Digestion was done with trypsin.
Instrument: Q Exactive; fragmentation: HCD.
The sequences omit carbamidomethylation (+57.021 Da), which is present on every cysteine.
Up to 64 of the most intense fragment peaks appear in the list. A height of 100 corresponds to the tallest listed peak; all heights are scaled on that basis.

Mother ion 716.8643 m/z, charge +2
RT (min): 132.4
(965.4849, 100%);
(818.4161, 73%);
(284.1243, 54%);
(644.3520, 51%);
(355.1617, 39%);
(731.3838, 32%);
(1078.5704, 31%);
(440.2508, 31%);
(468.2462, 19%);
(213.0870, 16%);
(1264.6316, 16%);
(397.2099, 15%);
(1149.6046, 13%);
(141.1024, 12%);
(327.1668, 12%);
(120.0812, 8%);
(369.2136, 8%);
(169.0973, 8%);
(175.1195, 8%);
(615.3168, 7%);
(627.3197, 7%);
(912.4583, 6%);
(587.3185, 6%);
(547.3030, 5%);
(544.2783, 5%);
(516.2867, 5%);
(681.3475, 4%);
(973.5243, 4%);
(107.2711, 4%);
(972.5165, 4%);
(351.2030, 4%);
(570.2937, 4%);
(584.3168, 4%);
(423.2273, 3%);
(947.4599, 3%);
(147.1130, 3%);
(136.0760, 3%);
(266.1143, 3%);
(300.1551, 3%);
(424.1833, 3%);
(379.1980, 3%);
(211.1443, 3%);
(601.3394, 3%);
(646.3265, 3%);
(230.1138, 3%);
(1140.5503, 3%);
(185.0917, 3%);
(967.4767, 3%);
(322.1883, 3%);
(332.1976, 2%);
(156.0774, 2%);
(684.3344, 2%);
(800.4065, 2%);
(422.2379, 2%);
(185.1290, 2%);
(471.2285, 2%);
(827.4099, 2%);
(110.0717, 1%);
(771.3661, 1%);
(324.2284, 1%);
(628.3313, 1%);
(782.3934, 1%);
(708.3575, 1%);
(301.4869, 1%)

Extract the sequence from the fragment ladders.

Converting the precursor at m/z 716.8643 (2+) to neutral mass gives 1431.714 Da.

y series read C-terminus first; origin at water plus a proton (19.018):
y1 175.1195: +156.1017 = R
y2 322.1883: +147.0688 = F
y4 547.3030: +225.1147 = a gap that fits P + Q (order open)
y5 644.3520: +97.0490 = P
y6 731.3838: +87.0318 = S
y7 818.4161: +87.0323 = S
y8 965.4849: +147.0688 = F
y9 1078.5704: +113.0855 = L/I
y10 1149.6046: +71.0342 = A
y11 1264.6316: +115.0270 = D
Remaining mass between the last y ion and MH+: 168.09 = a gap that fits A + P (order open)

The b-ion series, read from the N-terminus, with a start of 1.007 (one proton):
b2 169.0973: +168.0900 = a gap that fits A + P (order open)
b3 284.1243: +115.0270 = D
b4 355.1617: +71.0374 = A
b5 468.2462: +113.0845 = L/I
b6 615.3168: +147.0706 = F

Putting the steps together: [168.0900]DALFSSP[225.1147]FR. This is not a full sequence. L stands for leucine or isoleucine, which have the same mass.

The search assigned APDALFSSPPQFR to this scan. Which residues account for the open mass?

Gap 168.0900 -> AP (168.090)
Gap 225.1147 -> PQ (225.111)
Its calculated mass is 1431.715 Da, and the precursor gives 1431.714.

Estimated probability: 0.99
Marked peaks: 120.08: Imm-F | 141.10: a2 | 169.10: b2 | 175.12: y1 | 185.09: int. SP | 185.13: int. AL | 213.09: int. PD | 266.11: b3-H2O | 284.12: b3 | 300.16: int. DAL | 322.19: y2 | 327.17: a4 | 332.20: int. ALF | 355.16: b4 | 397.21: int. PDAL | 440.25: a5 | 468.25: b5 | 544.28: int. PDALF | 547.30: y4 | 587.32: a6 | 615.32: b6 | 627.32: y5-NH3 | 644.35: y5 | 681.35: y12^2 | 684.33: b7-H2O | 708.36: precursor-NH3^2 | 731.38: y6 | 771.37: b8-H2O | 800.41: y7-H2O | 818.42: y7 | 965.48: y8 | 1078.57: y9 | 1149.60: y10 | 1264.63: y11